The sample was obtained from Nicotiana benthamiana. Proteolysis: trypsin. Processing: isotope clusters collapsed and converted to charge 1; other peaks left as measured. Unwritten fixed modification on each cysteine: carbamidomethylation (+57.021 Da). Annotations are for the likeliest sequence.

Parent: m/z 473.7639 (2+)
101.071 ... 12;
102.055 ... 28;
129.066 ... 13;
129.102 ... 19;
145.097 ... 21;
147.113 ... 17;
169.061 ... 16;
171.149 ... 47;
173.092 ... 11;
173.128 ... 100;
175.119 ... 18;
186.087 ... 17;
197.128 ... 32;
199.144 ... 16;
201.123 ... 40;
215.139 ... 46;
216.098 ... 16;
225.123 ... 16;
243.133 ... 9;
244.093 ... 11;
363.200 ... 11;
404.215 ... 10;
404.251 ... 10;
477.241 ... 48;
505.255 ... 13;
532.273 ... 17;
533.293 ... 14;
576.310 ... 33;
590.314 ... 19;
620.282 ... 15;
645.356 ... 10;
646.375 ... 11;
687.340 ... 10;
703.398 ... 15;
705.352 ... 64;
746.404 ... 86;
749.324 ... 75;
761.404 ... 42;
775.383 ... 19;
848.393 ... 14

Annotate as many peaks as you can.
a2+ 173.128; y7+ 746.404; b2+ 201.123; imm(E) 102.055; y1-H2O+ 129.102; y1+ 147.113; y5+ 532.273; imm(Q) 101.071; y6+ 645.356; y4+ 404.215

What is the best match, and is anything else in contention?
* TVTIQAEGK (0.99)